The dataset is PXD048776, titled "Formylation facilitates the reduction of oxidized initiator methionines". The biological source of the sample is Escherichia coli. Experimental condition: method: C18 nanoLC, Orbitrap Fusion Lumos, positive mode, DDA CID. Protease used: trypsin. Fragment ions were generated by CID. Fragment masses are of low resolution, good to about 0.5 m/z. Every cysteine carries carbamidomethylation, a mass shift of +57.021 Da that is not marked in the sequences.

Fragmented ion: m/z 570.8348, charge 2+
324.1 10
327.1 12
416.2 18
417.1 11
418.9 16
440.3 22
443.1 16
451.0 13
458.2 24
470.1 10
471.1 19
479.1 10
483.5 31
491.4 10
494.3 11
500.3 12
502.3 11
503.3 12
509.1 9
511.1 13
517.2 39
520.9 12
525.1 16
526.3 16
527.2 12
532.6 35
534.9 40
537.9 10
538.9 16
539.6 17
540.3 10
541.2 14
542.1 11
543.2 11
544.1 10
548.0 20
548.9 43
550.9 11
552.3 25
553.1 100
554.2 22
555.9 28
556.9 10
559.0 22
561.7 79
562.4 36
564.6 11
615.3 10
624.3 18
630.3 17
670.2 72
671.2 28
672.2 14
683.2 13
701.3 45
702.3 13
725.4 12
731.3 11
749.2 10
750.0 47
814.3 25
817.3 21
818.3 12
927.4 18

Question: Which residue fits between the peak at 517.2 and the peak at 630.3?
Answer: The residue mass of leucine or isoleucine (L/I) is 113.1, which matches the gap of 113.1.

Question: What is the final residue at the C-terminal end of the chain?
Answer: The residue is lysine (K).

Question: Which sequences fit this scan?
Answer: VNLIALTPDGK (confidence 99%)

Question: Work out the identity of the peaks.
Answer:
327.1 b3
416.2 y4
440.3 b4
511.1 b5
517.2 y5
561.7 parent-H2O(2+)
624.3 b6
630.3 y6
701.3 y7
702.3 y7 isotope
725.4 b7
814.3 y8
927.4 y9

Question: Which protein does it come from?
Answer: Protein YdeP (ydeP, Q8XAX1), residues 692 to 702.